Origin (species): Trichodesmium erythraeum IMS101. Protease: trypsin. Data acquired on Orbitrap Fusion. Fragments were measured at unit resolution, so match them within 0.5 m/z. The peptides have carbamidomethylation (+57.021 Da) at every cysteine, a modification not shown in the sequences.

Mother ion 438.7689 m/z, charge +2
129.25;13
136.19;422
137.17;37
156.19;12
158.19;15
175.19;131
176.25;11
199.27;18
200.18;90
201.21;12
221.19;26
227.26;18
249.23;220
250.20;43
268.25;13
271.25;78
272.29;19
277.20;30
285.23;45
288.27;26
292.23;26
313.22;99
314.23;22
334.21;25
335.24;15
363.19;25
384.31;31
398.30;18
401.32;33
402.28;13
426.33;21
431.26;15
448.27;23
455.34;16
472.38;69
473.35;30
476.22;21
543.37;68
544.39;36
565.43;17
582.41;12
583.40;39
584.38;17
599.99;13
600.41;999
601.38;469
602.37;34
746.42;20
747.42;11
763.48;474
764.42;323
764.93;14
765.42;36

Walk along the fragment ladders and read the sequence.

Charge 2+ and m/z 438.7689 put the neutral mass of the precursor at 875.523 Da.

The y series is read from the C-terminus and starts from water plus a proton (19.018):
y1 175.19: +156.17 = R
y2 288.27: +113.08 = L/I
y3 401.32: +113.05 = L/I
y4 472.38: +71.06 = A
y5 543.37: +70.99 = A
y6 600.41: +57.04 = G
y7 763.48: +163.07 = Y
Gap between the last y ion and the whole peptide (MH+): 113.05 = L/I

b series (read from the N-terminus; start 1.007, a proton):
b2 277.20: +276.19 = perhaps E + F, or E + M(+15.99), or L/I + Y (order unknown)
b3 334.21: +57.01 = G
b5 476.22: +142.01 = tentatively A + A
What remains between the final b ion and the whole peptide (MH+, less water)? 382.30 = residues not identified by this step

The peptide in the match is IYGAALIR, at 875.523 Da by calculation. Caveat: nothing in these steps tells L from I.

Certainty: very strong
Marked peaks: immonium Y (136.19); y1 (175.19); a2 (249.23); y2-NH3 (271.25); b2 (277.20); y2 (288.27); b3 (334.21); y3-NH3 (384.31); y3 (401.32); y3 M+1 (402.28); a5 (448.27); y4 (472.38); y4 M+1 (473.35); b5 (476.22); y5 (543.37); y6-NH3 (583.40); y6-NH3 M+1 (584.38); y6 (600.41); y6 M+1 (601.38); y7 (763.48)